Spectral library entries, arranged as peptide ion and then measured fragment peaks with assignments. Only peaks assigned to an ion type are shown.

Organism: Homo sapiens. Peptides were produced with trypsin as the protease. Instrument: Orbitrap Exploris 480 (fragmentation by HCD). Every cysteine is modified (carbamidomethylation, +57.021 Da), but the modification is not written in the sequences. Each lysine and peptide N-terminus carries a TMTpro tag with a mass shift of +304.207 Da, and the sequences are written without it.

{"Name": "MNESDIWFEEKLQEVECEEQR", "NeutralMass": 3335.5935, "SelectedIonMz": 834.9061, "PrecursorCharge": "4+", "mz_values": [120.081, 159.092, 175.119, 249.123, 277.118, 303.178, 305.215, 432.220, 436.255, 550.298, 561.263, 562.352, 679.341, 691.395, 721.294, 766.373, 838.463, 850.336, 876.447, 881.399, 949.405, 966.489, 994.484, 1005.493, 1060.437, 1078.448, 1079.028, 1180.563, 1189.482, 1206.506, 1319.590], "intensity_values": [29, 99, 13, 4, 7, 13, 18, 7, 14, 14, 5, 10, 12, 11, 15, 5, 9, 16, 4, 100, 18, 6, 53, 7, 4, 19, 7, 7, 7, 11, 8], "annotation": ["immonium F", "immonium W", "y1", "internal FE-CO", "internal FE", "y2", "intact tag", "y3", "b1", "b2", "y4", "internal EK", "b3", "internal EEK", "y5", "b4", "internal FEEK", "y6", "y11++", "b5", "y7", "a6", "b6", "y13++", "y8-H2O", "y8", "y14++", "b7", "y9-NH3", "y9", "y10"]}
Posterior probability: 99%